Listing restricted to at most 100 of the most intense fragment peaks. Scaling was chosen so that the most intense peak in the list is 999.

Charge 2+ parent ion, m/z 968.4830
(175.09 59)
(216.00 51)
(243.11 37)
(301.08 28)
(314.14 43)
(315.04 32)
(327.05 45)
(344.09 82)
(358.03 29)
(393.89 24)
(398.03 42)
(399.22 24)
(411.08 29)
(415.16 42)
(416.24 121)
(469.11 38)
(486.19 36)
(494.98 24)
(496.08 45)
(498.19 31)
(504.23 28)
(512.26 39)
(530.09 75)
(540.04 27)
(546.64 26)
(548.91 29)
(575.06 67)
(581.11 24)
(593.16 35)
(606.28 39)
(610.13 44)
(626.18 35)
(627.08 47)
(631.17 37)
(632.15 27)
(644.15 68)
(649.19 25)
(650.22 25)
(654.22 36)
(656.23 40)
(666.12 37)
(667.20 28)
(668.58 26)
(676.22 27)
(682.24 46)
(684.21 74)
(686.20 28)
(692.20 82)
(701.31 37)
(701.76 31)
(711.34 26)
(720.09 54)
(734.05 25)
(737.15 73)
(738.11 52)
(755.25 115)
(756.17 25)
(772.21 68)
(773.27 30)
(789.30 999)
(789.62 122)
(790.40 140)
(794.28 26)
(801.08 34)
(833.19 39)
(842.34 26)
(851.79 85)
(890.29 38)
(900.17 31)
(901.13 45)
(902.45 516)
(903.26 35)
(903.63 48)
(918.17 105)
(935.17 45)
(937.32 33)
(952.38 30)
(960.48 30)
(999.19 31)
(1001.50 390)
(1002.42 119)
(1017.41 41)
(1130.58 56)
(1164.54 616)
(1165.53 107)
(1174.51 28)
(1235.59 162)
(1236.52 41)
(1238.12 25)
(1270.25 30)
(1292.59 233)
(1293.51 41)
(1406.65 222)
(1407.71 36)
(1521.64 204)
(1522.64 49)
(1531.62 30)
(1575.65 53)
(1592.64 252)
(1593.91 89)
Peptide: TNQADNGAYVLPFEQLR 0.99
Mods: none; Precursor mass error: +1.4 ppm; Matched intensity: 70%; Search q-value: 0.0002; Protein match: Phosphoenolpyruvate synthase (ppsA, Q0KA33); Position in protein: 2-18
Matched peaks: 175.09 [y1] | 416.24 [y3] | 692.20 [y5] | 789.30 [y6] | 902.45 [y7] | 1001.50 [y8] | 1164.54 [y9] | 1235.59 [y10] | 1292.59 [y11] | 1406.65 [y12] | 1521.64 [y13] | 1592.64 [y14] | 216.00 [b2] | 344.09 [b3] | 415.16 [b4] | 530.09 [b5] | 644.15 [b6] | 701.31 [b7] | 772.21 [b8] | 1575.65 [y14-NH3] | 851.79 [y15-H2O(2+)] | 327.05 [b3-NH3] | 398.03 [b4-NH3] | 512.26 [b5-H2O] | 626.18 [b6-H2O] | 627.08 [b6-NH3] | 684.21 [b7-NH3] | 755.25 [b8-NH3] | 1017.41 [b10-NH3] | 918.17 [b9-NH3 or y16(2+)] | 756.17 [b8-NH3 M+1] | 773.27 [b8 M+1] | 903.26 [y7 M+1] | 1002.42 [y8 M+1] | 1165.53 [y9 M+1] | 1236.52 [y10 M+1] | 1293.51 [y11 M+1] | 1407.71 [y12 M+1] | 1522.64 [y13 M+1]

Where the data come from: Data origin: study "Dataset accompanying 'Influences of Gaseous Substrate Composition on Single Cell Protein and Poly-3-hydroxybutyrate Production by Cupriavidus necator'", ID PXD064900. The sample analysed here came from Cupriavidus necator H16. Cupriavidus necator was grown in bioreactors on different H2:CO2 gas ratios (1:1, 3:1, 8:1) to study single cell protein and PHB production. Cell pellets were sampled on days 0, 1 and 7 for label-free proteomics to compare protein expression across gas ratios and time. The sample: strain: H16 (ATCC 17699); material: cell pellet; medium: defined minimal medium DSM 55 modified. Proteins were digested with trypsin. Spectrometer: Orbitrap Fusion Lumos. Expect fragment mass errors of up to 0.5 m/z.